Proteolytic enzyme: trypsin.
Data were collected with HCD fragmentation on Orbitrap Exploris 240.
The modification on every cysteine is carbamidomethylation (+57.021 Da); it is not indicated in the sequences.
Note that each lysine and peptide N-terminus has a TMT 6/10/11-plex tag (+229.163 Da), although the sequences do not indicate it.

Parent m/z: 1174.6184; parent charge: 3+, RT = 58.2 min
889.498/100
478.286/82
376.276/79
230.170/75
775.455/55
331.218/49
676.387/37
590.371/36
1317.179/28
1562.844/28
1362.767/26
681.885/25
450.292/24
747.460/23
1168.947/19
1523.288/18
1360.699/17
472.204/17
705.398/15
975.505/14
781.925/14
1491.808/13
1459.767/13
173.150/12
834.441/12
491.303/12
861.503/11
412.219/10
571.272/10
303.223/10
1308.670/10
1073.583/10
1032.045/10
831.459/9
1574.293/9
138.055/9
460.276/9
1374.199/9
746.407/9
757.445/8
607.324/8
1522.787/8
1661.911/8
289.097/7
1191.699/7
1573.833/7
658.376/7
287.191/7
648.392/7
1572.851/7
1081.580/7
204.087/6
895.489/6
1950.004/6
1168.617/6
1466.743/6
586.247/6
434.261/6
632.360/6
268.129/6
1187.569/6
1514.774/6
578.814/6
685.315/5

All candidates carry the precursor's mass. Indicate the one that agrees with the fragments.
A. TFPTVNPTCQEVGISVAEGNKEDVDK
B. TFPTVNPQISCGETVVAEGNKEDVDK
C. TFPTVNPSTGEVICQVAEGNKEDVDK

C.

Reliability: near certain, 99%
Assignments:
889.498	b(6)
478.286	b(2)
376.276	y(1)
230.170	intact tag
775.455	b(5)
331.218	b(1)
676.387	b(4)
590.371	y(3)
1317.179	y(20)++
1562.844	y(10)
1362.767	y(8)
681.885	y(8)++
450.292	a(2)
747.460	a(5)
1168.947	precursor-NH3+++
1523.288	y(24)++ iso1
1360.699	b(11)
472.204	int PSTGE
705.398	y(4)
975.505	y(13)++
781.925	y(10)++
1491.808	y(9)
1459.767	b(12)
834.441	y(5)
491.303	y(2)
861.503	a(6)
412.219	int PTVN
571.272	int PSTGEV
303.223	a(1)
1308.670	y(20)-NH3++
1073.583	b(8)
1032.045	y(14)++
831.459	y(11)++
460.276	b(2)-H2O
1374.199	y(21)++
746.407	y(9)++
757.445	b(5)-H2O
1522.787	y(24)++
1661.911	y(11)
289.097	int CQ
1191.699	y(6)
658.376	b(4)-H2O
648.392	a(4)
1572.851	b(13)
1081.580	y(15)++
895.489	y(12)++
1950.004	y(13)
1168.617	precursor-H2O+++
1466.743	b(23)++